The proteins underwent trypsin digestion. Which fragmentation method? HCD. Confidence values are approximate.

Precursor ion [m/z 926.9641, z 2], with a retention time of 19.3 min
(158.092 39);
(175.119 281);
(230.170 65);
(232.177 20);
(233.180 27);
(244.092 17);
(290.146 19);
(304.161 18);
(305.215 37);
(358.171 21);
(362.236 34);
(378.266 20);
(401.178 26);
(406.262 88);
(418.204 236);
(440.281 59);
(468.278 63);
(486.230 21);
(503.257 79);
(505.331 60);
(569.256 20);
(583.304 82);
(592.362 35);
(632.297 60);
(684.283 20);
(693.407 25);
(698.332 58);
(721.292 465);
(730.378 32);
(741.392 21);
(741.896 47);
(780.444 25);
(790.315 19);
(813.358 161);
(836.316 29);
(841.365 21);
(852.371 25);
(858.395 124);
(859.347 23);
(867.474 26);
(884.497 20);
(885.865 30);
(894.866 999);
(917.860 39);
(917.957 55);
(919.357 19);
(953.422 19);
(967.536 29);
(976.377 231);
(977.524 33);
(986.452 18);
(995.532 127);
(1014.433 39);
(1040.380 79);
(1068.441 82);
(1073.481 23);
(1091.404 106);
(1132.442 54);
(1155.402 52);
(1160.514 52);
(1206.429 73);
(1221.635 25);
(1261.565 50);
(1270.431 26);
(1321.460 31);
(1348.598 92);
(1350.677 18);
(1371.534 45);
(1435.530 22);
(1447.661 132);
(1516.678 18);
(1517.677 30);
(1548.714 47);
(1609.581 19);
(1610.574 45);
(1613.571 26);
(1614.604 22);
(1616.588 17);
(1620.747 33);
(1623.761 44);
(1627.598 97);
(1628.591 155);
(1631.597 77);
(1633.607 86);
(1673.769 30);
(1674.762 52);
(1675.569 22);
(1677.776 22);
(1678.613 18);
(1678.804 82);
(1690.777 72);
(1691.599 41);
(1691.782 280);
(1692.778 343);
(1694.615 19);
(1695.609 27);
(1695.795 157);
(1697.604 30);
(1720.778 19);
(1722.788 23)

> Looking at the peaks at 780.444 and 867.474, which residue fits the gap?
The residue matching the gap of 87.030 is serine (S), residue mass 87.032.

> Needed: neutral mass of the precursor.
In daltons, 1851.914, from (m/z − 1.00728) × 2.

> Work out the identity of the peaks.
158.09 y1-NH3; 175.12 y1; 290.15 y2; 305.22 intact tag; 378.27 a1; 406.26 b1; 486.23 y4-NH3; 503.26 y4; 505.33 b2; 569.26 internal PEENV; 592.36 b3; 632.30 y5; 684.28 internal PEENVD; 693.41 b4; 780.44 b5; 841.37 y7-NH3; 858.40 y7; 867.47 b6; 917.96 precursor-H2O++; 967.54 a7; 977.52 b7-H2O; 986.45 y8; 995.53 b7; 1073.48 y9; 1160.51 y10; 1221.64 b9; 1261.57 y11; 1348.60 y12; 1350.68 b10; 1447.66 y13; 1678.80 b13

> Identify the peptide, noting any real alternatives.
(tmtpro)-TVSTSSQPEENVDR [99%]

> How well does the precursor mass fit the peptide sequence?
Calculated m/z: 926.9640; error: +0.1 ppm.